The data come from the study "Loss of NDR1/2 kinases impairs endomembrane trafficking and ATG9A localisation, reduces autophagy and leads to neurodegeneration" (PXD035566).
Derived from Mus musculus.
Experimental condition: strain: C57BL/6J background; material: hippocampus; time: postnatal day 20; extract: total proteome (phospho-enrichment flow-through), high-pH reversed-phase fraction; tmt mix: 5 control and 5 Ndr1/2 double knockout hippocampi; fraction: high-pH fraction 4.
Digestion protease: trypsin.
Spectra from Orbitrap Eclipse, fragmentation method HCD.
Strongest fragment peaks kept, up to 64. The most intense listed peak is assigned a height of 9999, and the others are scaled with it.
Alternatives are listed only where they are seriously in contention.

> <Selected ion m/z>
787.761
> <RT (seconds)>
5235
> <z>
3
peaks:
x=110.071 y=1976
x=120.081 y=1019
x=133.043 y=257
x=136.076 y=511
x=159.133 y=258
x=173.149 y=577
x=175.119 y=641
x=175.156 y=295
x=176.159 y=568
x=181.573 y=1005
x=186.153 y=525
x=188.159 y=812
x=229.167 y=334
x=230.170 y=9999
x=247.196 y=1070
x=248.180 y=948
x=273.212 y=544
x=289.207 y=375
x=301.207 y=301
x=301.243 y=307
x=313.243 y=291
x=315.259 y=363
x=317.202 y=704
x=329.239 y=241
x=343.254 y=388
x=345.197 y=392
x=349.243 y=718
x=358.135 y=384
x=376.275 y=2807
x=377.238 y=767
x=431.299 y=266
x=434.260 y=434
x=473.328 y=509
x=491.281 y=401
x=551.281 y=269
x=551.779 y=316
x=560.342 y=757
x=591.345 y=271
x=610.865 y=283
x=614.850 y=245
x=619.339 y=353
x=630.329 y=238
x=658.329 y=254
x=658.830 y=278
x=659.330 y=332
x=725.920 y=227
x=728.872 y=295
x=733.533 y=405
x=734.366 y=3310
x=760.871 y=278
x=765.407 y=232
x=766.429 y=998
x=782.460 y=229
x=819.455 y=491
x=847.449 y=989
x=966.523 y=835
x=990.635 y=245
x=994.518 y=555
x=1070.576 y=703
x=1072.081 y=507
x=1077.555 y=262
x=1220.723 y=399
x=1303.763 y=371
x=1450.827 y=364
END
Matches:
* [+229.1629]-FGGQDIFM[+15.9949]TEEQK[+229.1629]K[+229.1629] (prob. 99%)
Mods: a TMT 6/10/11-plex tag on the N-terminus, oxidation on M8, a TMT 6/10/11-plex tag on K13 and a TMT 6/10/11-plex tag on K14; Molecular formula: C97[13C]12H172N21[15N]3O31S; Explained intensity: 60%; Backbone bonds with an ion: 13 of 13; Neutral mass: 2360.261 Da
Labelled peaks: y1 +K[+229.1629] = 376.275, y2 +K[+229.1629] = 733.533, y3(2+) +Q = 431.299, y4 +E = 990.635, y5(2+) +E = 560.342, y6 +T = 1220.723, y6(2+) = 610.865, b1 +[+229.1629]-F = 377.238, b2 +G = 434.260, b3 +G = 491.281, b4 +Q = 619.339, b5 +D = 734.366, b6 +I = 847.449, b7 +F = 994.518, y7-CH4SO = 1303.763, y8-CH4SO = 1450.827, b8-CH4SO = 1077.555, a1 = 349.243, a4 = 591.345, a6 = 819.455, a7 = 966.523, prec-CH4SO(3+) = 766.429, int GGQD = 358.135, imm F = 120.081, whole tag = 230.170